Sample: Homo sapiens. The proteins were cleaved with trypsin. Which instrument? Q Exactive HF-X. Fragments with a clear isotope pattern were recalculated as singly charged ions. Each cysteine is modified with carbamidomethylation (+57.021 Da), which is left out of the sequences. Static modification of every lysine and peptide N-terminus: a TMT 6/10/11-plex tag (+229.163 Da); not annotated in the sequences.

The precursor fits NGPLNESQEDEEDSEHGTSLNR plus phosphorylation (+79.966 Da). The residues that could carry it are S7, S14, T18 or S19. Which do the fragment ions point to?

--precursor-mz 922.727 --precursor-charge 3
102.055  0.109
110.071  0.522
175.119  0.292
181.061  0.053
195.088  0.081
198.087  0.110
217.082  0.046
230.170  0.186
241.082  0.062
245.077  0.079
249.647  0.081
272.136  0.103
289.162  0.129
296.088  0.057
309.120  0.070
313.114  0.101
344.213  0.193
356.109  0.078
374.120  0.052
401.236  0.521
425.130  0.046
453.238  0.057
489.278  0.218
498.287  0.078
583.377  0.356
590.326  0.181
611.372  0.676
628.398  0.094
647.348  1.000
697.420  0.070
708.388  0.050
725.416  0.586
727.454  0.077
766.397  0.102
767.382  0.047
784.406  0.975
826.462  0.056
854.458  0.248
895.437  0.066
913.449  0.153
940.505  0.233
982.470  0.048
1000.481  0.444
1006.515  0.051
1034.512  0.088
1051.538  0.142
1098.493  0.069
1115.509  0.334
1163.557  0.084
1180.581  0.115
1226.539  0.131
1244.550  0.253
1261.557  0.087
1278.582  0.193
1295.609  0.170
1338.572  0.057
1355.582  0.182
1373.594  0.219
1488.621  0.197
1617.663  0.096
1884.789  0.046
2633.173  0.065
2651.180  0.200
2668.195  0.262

NGPLNES(ph)QEDEEDSEHGTSLNR, modified at S7. Compatible with y9 at 1000.481, y10 at 1115.509 and y11 at 1244.550: S7. Not compatible: S14. The assignment to S7 agrees with y6 at 647.348, y7 at 784.406 and y9 at 1000.481, while the assignment to T18 does not. Fits S7, not S19: y6 at 647.348, y7 at 784.406 and y9 at 1000.481.

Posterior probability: 0.99
Assignments: 102.055 (E immonium); 110.071 (H immonium); 175.119 (y1); 195.088 (int HG); 217.082 (int SE); 230.170 (whole tag); 245.077 (int ED); 272.136 (y2-NH3); 289.162 (y2); 344.213 (b1); 356.109 (int EDE-H2O); 374.120 (int EDE); 401.236 (b2); 489.278 (y4); 498.287 (b3); 583.377 (a4); 590.326 (y5); 611.372 (b4); 647.348 (y6); 697.420 (a5); 708.388 (b5-NH3); 725.416 (b5); 766.397 (y7-H2O); 767.382 (y7-NH3); 784.406 (y7); 826.462 (a6); 854.458 (b6); 895.437 (y8-H2O); 913.449 (y8); 982.470 (y9-H2O); 1000.481 (y9); 1051.538 (b8-H3PO4); 1115.509 (y10); 1180.581 (b9-H3PO4); 1226.539 (y11-H2O); 1244.550 (y11); 1295.609 (b10-H3PO4); 1355.582 (y12-H2O); 1373.594 (y12); 1488.621 (y13); 1617.663 (y14); 1884.789 (b15-H3PO4)